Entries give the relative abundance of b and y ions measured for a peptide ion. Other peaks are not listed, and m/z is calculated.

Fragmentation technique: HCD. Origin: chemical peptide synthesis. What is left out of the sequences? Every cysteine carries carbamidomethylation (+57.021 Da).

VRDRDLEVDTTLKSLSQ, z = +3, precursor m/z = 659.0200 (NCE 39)
147.076   42 y1
234.108   50 y2
256.177   4 b2
264.156   3 b4++
321.670   38 b5++
347.193   1 y3
371.204   14 b3
378.212   3 b6++
434.225   5 y4
442.733   23 b7++
492.267   7 b8++
527.305   4 b4
549.781   100 b9++
562.320   4 y5
600.304   19 b10++
642.332   27 b5
650.828   39 b11++
675.404   1 y6
707.370   21 b12++
771.418   14 b13++
814.934   3 b14++
871.476   1 b15++
884.458   2 b7
983.527   1 b8
1098.554   3 b9
1300.649   1 b11
1413.733   2 b12

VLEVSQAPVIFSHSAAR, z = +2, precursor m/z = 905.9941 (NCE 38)
175.119   18 y1
213.160   63 b2
246.156   7 y2
342.202   39 b3
404.225   6 y4
541.284   6 y5
628.316   19 y6
775.385   21 y7
888.469   21 y8
1084.590   100 y10
1155.627   27 y11
1283.686   13 y12
1370.718   29 y13

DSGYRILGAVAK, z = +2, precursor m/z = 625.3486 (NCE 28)
147.113   48 y1
203.066   2 b2
218.150   70 y2
260.088   1 b3
317.218   12 y3
388.255   4 y4
403.214   1 b7++
414.277   1 y8++
423.151   1 b4
431.725   5 b8++
445.277   12 y5
467.243   17 b9++
495.808   1 y9++
516.777   5 b10++
524.319   5 y10++
552.296   2 b11++
558.361   5 y6
567.835   100 y11++
579.252   4 b5
671.445   4 y7
692.336   4 b6
805.420   8 b7
827.546   1 y8
862.442   8 b8
933.479   51 b9
990.609   1 y9
1032.547   59 b10
1047.631   2 y10
1103.584   42 b11